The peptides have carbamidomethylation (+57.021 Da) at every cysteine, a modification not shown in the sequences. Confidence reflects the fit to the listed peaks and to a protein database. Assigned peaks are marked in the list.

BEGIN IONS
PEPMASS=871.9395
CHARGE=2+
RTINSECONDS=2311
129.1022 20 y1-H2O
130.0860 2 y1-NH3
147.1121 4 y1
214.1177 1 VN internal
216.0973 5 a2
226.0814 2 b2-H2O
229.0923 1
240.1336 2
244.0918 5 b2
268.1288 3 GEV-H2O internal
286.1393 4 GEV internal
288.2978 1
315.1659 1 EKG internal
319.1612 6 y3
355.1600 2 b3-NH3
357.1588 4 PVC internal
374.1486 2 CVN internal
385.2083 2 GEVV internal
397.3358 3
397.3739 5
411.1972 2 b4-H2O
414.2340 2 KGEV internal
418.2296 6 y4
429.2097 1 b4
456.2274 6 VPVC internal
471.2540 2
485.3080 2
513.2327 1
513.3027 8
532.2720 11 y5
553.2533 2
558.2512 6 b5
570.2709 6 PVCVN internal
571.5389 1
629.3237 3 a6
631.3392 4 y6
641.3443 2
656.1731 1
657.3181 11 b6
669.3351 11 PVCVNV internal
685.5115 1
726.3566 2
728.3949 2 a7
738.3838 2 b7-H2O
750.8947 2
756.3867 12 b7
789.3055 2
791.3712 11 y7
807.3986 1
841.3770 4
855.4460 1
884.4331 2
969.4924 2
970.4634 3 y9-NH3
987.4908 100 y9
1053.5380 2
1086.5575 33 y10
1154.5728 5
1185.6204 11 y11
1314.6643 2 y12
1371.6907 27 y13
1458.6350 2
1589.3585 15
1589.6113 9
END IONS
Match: NEKGEVVPVCVNVGDK (confidence 99%)
Precursor mass error: -1.4 ppm | Intensity explained: 81% | Bond coverage: 12 of 15 | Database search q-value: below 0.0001 | Protein: 10 kDa heat shock protein, mitochondrial (G4VML2) | Taxon: Schistosoma mansoni | Precursor neutral mass: 1741.864 Da | Residues the ladder does not order: N1-E2, P8-V9, G14-D15

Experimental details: The sample originates from Schistosoma mansoni. The sample: material: esophageal fragment of adult worm; time: adult, 45 days after mouse infection. The protein sample was treated with trypsin for digestion. The peptides were measured on Q Exactive HF.